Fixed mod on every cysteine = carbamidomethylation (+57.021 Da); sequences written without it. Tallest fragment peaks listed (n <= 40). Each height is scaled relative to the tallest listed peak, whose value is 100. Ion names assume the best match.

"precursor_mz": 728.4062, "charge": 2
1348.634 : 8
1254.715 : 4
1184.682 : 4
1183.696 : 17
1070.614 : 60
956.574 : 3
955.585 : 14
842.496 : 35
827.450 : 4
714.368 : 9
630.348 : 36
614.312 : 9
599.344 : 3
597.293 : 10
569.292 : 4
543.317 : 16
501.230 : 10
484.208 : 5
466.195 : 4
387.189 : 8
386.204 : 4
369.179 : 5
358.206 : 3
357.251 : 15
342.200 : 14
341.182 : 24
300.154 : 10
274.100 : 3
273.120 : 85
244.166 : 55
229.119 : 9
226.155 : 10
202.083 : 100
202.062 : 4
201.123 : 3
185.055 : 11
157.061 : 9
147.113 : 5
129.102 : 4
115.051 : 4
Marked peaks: y1 = 147.113; y2 = 244.166; y3 = 357.251; y5 = 543.317; y6 = 630.348; y8 = 842.496; y9 = 955.585; y10 = 1070.614; y11 = 1183.696; b2 = 202.083; b3 = 273.120; b4 = 386.204; b5 = 501.230; b6 = 614.312; y1-H2O = 129.102; y2-H2O = 226.155; b2-NH3 = 185.055; b4-NH3 = 369.179; b5-NH3 = 484.208; b6-NH3 = 597.293; int ID-CO = 201.123; int ID = 229.119; int AID = 300.154; int SGEL = 387.189
Proposed sequence: SNAIDLLVSGELPK [99%]
PTMs: none; Error: -0.1 ppm; Explained intensity: 84%; Cleavages seen: 10 of 13; Species: Verticillium dahliae; Measured neutral mass: 1454.798 Da; Residues the ladder does not order: S1-N2, L7-V8, G10-E11

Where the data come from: Sample organism: Verticillium dahliae JR2. Sample conditions: strain: JR2; material: mycelium; medium: potato dextrose medium; time: 72 h growth; extract: GFP-Trap affinity pull-down. Peptides were generated by digestion with trypsin. MS/MS acquired on Q Exactive HF. Fragment m/z values are singly charged equivalents where a charge could be assigned, and as recorded otherwise.